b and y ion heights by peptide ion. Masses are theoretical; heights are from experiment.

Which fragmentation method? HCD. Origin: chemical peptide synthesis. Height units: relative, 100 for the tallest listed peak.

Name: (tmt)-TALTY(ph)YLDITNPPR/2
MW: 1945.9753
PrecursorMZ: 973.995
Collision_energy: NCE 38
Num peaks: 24
175.119 31 y1
272.172 12 y2
331.218 54 b1
369.224 100 y3
402.255 77 b2
483.267 21 y4
515.339 50 b3
584.315 19 y5
616.387 28 b4
697.399 99 y6
812.426 15 y7
859.416 17 b5
925.510 35 y8
1022.480 16 b6
1088.573 12 y9
1135.564 10 b7
1250.591 34 b8
1331.603 6 y10
1363.675 6 b9
1432.651 14 y11
1545.735 9 y12
1578.765 4 b11
1616.772 9 y13
1772.871 4 b13

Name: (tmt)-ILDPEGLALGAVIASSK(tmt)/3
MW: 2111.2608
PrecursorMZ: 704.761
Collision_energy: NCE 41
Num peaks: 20
343.254 6 b1
376.276 25 y1
456.338 5 b2
463.308 25 y2
550.340 46 y3
571.365 50 b3
621.377 46 y4
668.418 4 b4
734.461 35 y5
797.461 10 b5
833.529 7 y6
854.482 100 b6
904.567 3 y7
961.588 8 y8
967.566 21 b7
1038.603 29 b8
1074.672 1 y9
1151.687 3 b9
1208.709 3 b10
1279.746 4 b11

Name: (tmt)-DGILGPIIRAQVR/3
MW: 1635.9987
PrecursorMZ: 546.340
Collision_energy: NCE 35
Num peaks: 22
175.119 100 y1
274.187 4 y2
315.196 5 y5^2+
345.197 32 b1
371.738 6 y6^2+
402.219 17 b2
428.280 5 y7^2+
473.283 34 y4
476.806 8 y8^2+
505.317 14 y9^2+
515.303 95 b3
561.859 21 y10^2+
582.869 17 b9^2+
618.387 9 b10^2+
628.387 32 b4
629.384 13 y5
646.912 81 y12^2+
682.417 48 b11^2+
685.408 87 b5
731.951 30 b12^2+
742.468 28 y6
895.545 12 b7

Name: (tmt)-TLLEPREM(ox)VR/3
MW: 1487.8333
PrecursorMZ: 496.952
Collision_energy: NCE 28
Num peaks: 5
175.119 3 y1
402.213 100 y6^2+
444.302 2 b2
557.386 2 b3
686.429 14 b4

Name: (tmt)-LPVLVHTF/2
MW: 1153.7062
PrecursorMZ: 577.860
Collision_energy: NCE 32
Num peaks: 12
166.086 2 y1
267.134 7 y2
343.254 19 b1
404.193 15 y3
444.797 25 b6^2+
495.321 26 b7^2+
503.261 1 y4
539.375 15 b3
652.460 61 b4
751.528 100 b5
812.466 3 y7
888.587 4 b6

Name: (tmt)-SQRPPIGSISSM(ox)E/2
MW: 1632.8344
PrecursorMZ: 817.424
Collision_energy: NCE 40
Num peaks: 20
148.060 52 y1
295.096 40 y2
317.202 48 b1
382.128 10 y3
445.261 44 b2
454.779 13 b6^2+
469.160 4 y4
483.290 25 b7^2+
526.806 100 b8^2+
583.348 58 b9^2+
601.362 77 b3
626.864 94 b10^2+
670.380 62 b11^2+
698.415 6 b4
908.552 10 b6
965.573 13 b7
1052.605 42 b8
1165.689 12 b9
1252.721 12 b10
1339.753 6 b11

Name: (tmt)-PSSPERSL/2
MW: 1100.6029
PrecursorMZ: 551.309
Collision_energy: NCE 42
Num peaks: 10
132.102 20 y1
219.134 23 y2
375.235 27 y3
414.255 29 b2
442.245 25 b6^2+
485.761 10 b7^2+
501.287 100 b3
601.330 11 y5
727.382 37 b5
775.394 17 y7

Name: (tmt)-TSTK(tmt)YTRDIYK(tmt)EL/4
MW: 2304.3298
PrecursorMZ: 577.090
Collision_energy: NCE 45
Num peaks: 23
132.102 15 y1
331.218 31 b1
389.231 3 y7^3+
418.250 18 b2
432.927 9 b7^3+
438.781 100 b4^2+
471.270 43 b8^3+
519.298 12 b3
520.313 56 b5^2+
563.319 8 b10^3+
570.837 23 b6^2+
583.343 6 y7^2+
596.354 2 y10^3+
618.402 45 y3
630.036 5 y11^3+
648.887 5 b7^2+
659.047 8 y12^3+
706.401 12 b8^2+
715.398 5 y9^2+
781.466 41 y4
844.475 11 b10^2+
894.550 14 y5
1009.577 12 y6

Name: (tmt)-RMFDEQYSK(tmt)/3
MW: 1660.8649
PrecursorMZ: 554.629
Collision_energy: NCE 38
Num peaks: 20
193.639 4 b1^2+
232.158 1 y2^2+
259.160 2 b2^2+
332.694 3 b3^2+
376.276 26 y1
386.271 4 b1
390.207 100 b4^2+
454.729 26 b5^2+
463.308 64 y2
518.758 24 b6^2+
600.289 7 b7^2+
626.371 35 y3
643.805 3 b8^2+
664.380 3 b3
779.407 11 b4
883.472 14 y5
908.450 7 b5
998.499 1 y6
1036.508 4 b6
1199.572 1 b7

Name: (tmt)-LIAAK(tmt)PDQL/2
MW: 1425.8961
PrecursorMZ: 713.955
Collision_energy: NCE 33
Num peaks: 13
343.254 25 b1
456.338 16 b2
472.240 6 y4
478.339 28 b5^2+
527.375 9 b3
584.379 100 b7^2+
598.413 6 b4
648.408 14 b8^2+
829.498 4 y5
900.535 5 y6
955.670 3 b5
971.572 9 y7
1084.656 9 y8

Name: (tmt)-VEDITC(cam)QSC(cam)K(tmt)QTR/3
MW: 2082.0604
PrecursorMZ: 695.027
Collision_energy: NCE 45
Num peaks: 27
175.119 35 y1
276.167 6 y2
329.239 20 b1
404.225 5 y3
458.281 15 b2
461.261 1 y5^2+
504.777 1 y6^2+
573.308 100 b3
648.821 2 y8^2+
686.392 21 b4
699.345 1 y9^2+
755.887 3 y10^2+
761.483 1 y4
787.440 11 b5
813.401 1 y11^2+
877.922 2 y12^2+
921.514 3 y5
947.471 6 b6
954.982 2 b12^2+
1008.546 6 y6
1075.529 3 b7
1136.604 5 y7
1162.561 2 b8
1296.635 7 y8
1322.592 1 b9
1397.683 6 y9
1754.836 1 y12

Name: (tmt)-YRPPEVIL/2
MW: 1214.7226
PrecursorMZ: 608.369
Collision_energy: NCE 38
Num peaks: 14
132.102 8 y1
245.186 18 y2
372.224 3 b4^2+
393.234 6 b1
436.745 100 b5^2+
486.279 57 b6^2+
542.821 40 b7^2+
549.335 12 b2
570.350 1 y5
667.403 12 y6
823.504 3 y7
872.483 15 b5
971.551 12 b6
1084.635 2 b7

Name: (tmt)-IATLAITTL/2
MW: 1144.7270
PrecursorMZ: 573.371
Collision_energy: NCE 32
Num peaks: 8
132.102 5 y1
233.150 28 y2
334.197 4 y3
515.339 6 b3
628.423 32 b4
699.460 100 b5
812.544 44 b6
913.592 17 b7

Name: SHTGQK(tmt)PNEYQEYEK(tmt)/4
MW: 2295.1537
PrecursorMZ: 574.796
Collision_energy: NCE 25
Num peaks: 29
225.098 12 b2
253.163 2 y2^2+
326.146 4 b3
334.694 22 y3^2+
376.276 68 y1
399.216 2 y4^2+
403.546 14 b9^3+
434.746 69 b6^2+
457.900 8 b10^3+
463.245 5 y5^2+
483.272 2 b7^2+
500.586 17 b11^3+
505.318 100 y2
511.226 3 b5
540.293 15 b8^2+
543.600 35 b12^3+
544.777 2 y6^2+
597.955 11 b13^3+
604.815 79 b9^2+
640.969 4 b14^3+
668.382 69 y3
686.346 58 b10^2+
714.846 7 y9^2+
750.376 48 b11^2+
797.424 45 y4
814.897 84 b12^2+
868.484 5 b6
896.429 9 b13^2+
925.483 6 y5